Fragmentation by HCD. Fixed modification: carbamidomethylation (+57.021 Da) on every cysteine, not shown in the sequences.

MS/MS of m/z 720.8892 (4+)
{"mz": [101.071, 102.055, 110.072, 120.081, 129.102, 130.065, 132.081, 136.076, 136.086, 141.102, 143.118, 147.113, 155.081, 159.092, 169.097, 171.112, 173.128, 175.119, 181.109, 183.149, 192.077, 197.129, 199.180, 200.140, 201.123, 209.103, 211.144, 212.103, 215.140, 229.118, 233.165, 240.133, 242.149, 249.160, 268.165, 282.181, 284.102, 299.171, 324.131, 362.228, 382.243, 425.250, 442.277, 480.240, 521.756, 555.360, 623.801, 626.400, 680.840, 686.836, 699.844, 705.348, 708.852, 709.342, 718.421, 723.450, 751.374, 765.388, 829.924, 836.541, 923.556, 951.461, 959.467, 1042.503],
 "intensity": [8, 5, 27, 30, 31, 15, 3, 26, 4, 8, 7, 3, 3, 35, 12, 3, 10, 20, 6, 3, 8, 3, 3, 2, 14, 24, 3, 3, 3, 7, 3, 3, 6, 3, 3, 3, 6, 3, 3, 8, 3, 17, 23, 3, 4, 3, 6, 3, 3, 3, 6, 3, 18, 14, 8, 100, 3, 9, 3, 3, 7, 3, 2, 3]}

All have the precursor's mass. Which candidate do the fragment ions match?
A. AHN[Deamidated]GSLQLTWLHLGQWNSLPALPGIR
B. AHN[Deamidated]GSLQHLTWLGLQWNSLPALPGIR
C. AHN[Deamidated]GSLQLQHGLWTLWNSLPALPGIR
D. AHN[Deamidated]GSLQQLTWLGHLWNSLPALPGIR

B, AHN[Deamidated]GSLQHLTWLGLQWNSLPALPGIR. The b and y ions that match come to 11 for A, 14 for B, 10 for C and 10 for D.

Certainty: 95%
Peak annotations:
101.07  Imm-Q
110.07  Imm-H
141.10  int. PA-CO
143.12  int. LG-CO
155.08  int. PG
159.09  Imm-W
169.10  int. PA
171.11  int. LG
173.13  int. SL-CO
175.12  y1
181.11  a2
183.15  int. LP-CO
197.13  int. LT-H2O
201.12  int. SL
209.10  b2
211.14  int. LP
215.14  int. LT
242.15  int. LQ
268.17  int. LPG
282.18  int. LPA
299.17  int. GLQ
324.13  b3
362.23  y7++
425.25  y4-NH3
442.28  y4
480.24  b9++
521.76  b10-H2O++
555.36  y5
623.80  b11++
626.40  y6
699.84  b13-H2O++
708.85  b13++
723.45  y7
765.39  b14++
836.54  y8
959.47  b9
1042.50  b10-H2O